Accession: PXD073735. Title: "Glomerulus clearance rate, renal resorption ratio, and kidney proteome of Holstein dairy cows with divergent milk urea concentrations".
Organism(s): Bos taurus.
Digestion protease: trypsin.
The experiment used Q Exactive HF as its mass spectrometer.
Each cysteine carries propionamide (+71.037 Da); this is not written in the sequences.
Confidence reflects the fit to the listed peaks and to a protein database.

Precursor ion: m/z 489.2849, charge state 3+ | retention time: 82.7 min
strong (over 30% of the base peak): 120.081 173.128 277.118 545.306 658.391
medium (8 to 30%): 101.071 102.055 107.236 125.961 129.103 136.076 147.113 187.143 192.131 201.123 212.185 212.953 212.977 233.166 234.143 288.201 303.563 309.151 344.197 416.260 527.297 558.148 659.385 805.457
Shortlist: {"TVLTFVFLEQLR": "99%"}
Modifications: none; Elemental formula: C70H112N16O18; Theoretical neutral mass: 1464.8341 Da; Precursor mass error: -0.8 ppm; Explained intensity: 59%; Protein match: Mitochondrial dicarboxylate carrier (SLC25A10, F1MBS4); Location: 274-285; Protein's organism: Bos taurus; Termini: one end was not made by the enzyme; Residues whose order the peaks leave open: T1-V2, L3-V6, L11-R12
Assigned peaks:
120.081  Imm-F
545.306  y4+
658.391  y5+
173.128  a2+
805.457  y6+
416.260  y3+
201.123  b2+
288.201  y2+
527.297  y4-H2O+
101.071  Imm-Q
102.055  Imm-E